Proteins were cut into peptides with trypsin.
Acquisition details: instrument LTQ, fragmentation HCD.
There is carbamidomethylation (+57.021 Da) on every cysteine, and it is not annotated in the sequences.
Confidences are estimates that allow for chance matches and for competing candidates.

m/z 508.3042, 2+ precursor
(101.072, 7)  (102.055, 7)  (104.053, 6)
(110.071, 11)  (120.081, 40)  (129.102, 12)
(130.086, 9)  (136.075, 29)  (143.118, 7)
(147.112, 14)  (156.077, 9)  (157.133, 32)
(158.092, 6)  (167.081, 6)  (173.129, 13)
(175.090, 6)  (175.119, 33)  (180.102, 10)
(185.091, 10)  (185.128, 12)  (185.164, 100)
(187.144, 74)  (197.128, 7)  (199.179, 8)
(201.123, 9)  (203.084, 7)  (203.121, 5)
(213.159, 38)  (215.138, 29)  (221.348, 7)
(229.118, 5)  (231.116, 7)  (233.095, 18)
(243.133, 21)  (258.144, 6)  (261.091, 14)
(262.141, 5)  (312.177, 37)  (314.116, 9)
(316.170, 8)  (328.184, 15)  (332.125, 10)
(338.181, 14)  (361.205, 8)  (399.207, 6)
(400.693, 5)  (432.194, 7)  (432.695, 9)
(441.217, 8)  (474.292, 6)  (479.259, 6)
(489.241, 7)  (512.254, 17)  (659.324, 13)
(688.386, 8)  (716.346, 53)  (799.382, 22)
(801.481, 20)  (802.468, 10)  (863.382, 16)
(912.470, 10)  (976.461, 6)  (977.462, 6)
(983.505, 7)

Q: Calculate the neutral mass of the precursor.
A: It comes to 1014.594 Da, via (m/z − 1.00728) × 2.

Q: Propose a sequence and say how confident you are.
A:
* TIIDVIVDK, 0.99

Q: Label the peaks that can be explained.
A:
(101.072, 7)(?)  (102.055, 7)(?)  (104.053, 6)(?)
(110.071, 11)(?)  (120.081, 40)(?)  (129.102, 12)(y(1)-H2O)
(130.086, 9)(y(1)-NH3)  (136.075, 29)(?)  (143.118, 7)(?)
(147.112, 14)(y(1))  (156.077, 9)(?)  (157.133, 32)(?)
(158.092, 6)(?)  (167.081, 6)(?)  (173.129, 13)(?)
(175.090, 6)(?)  (175.119, 33)(?)  (180.102, 10)(?)
(185.091, 10)(?)  (185.128, 12)(?)  (185.164, 100)(?)
(187.144, 74)(a(2))  (197.128, 7)(b(2)-H2O)  (199.179, 8)(?)
(201.123, 9)(?)  (203.084, 7)(?)  (203.121, 5)(?)
(213.159, 38)(?)  (215.138, 29)(b(2))  (221.348, 7)(?)
(229.118, 5)(?)  (231.116, 7)(?)  (233.095, 18)(?)
(243.133, 21)(?)  (258.144, 6)(?)  (261.091, 14)(?)
(262.141, 5)(y(2))  (312.177, 37)(?)  (314.116, 9)(?)
(316.170, 8)(?)  (328.184, 15)(?)  (332.125, 10)(?)
(338.181, 14)(?)  (361.205, 8)(y(3))  (399.207, 6)(?)
(400.693, 5)(?)  (432.194, 7)(?)  (432.695, 9)(?)
(441.217, 8)(?)  (474.292, 6)(y(4))  (479.259, 6)(?)
(489.241, 7)(?)  (512.254, 17)(?)  (659.324, 13)(?)
(688.386, 8)(y(6))  (716.346, 53)(?)  (799.382, 22)(?)
(801.481, 20)(y(7))  (802.468, 10)(?)  (863.382, 16)(?)
(912.470, 10)(?)  (976.461, 6)(?)  (977.462, 6)(?)
(983.505, 7)(?)